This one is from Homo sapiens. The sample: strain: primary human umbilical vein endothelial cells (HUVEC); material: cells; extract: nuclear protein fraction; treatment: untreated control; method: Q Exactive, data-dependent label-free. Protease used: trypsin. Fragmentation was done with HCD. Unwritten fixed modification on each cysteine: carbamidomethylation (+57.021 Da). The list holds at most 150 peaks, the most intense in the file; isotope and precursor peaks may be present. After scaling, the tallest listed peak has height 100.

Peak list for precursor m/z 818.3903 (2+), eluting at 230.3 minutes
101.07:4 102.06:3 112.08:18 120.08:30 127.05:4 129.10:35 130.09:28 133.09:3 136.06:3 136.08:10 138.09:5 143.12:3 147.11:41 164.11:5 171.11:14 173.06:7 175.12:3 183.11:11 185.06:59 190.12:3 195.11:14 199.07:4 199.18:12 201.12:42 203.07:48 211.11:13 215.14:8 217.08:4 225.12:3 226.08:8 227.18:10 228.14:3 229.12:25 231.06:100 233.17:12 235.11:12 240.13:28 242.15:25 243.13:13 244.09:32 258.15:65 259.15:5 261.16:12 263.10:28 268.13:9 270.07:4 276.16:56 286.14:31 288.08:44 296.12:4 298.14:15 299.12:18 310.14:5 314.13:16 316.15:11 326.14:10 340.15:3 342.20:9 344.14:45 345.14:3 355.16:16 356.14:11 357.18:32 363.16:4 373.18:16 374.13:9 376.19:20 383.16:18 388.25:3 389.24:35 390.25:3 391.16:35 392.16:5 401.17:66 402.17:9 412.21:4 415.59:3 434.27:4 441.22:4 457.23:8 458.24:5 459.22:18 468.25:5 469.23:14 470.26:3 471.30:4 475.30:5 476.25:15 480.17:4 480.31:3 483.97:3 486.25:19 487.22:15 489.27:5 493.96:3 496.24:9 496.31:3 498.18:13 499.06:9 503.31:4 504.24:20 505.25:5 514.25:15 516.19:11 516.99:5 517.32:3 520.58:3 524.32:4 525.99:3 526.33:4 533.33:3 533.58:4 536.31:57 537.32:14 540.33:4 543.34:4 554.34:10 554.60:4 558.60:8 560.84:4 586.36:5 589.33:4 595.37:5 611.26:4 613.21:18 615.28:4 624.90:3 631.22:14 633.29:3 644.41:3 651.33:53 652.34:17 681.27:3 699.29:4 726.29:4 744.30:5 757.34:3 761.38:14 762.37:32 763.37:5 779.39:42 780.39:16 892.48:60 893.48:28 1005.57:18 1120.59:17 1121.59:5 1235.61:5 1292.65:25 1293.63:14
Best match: DDLGDDLLQDFIEK, 0.99
Modified residues: none
Molecular formula: C71H110N16O28
Bond coverage: 12 of 13
Stretches of unproven order: none
Assigned peaks: Imm-Q (101.07); Imm-E (102.06); Imm-F (120.08); y1-H2O (129.10); y1-NH3 (130.09); LG-CO internal (143.12); y1 (147.11); LG internal (171.11); GD internal (173.06); LL-CO internal (199.18); DL-CO internal (201.12); a2 (203.07); IE-CO internal (215.14); IE-H2O internal (225.12); LL internal (227.18); DL internal (229.12); b2 (231.06); FI-CO internal (233.17); DF-CO internal (235.11); LQ internal (242.15); IE internal (243.13); QD internal (244.09); y2-H2O (258.15); y2-H2O M+1 (259.15); FI internal (261.16); DF internal (263.10); y2 (276.16); DLG internal (286.14); GDD internal (288.08); a3 (316.15); b3-H2O (326.14); DLL internal (342.20); b3 (344.14); b3 M+1 (345.14); LQD internal (357.18); DFI internal (376.19); b4-H2O (383.16); y3 (389.24); y3 M+1 (390.25); QDF internal (391.16); QDF internal M+1 (392.16); b4 (401.17); b4 M+1 (402.17); DDLL internal (457.23); b5-H2O (498.18); LQDF internal (504.24); LQDF internal M+1 (505.25); b5 (516.19); y4 (536.31); y4 M+1 (537.32); b6-H2O (613.21); b6 (631.22); y5 (651.33); b7-H2O (726.29); b7 (744.30); y6-H2O (761.38); y6-NH3 (762.37); y6 (779.39); y6 M+1 (780.39); y7 (892.48); y7 M+1 (893.48); y8 (1005.57); y9 (1120.59); y9 M+1 (1121.59); y10 (1235.61); y11 (1292.65)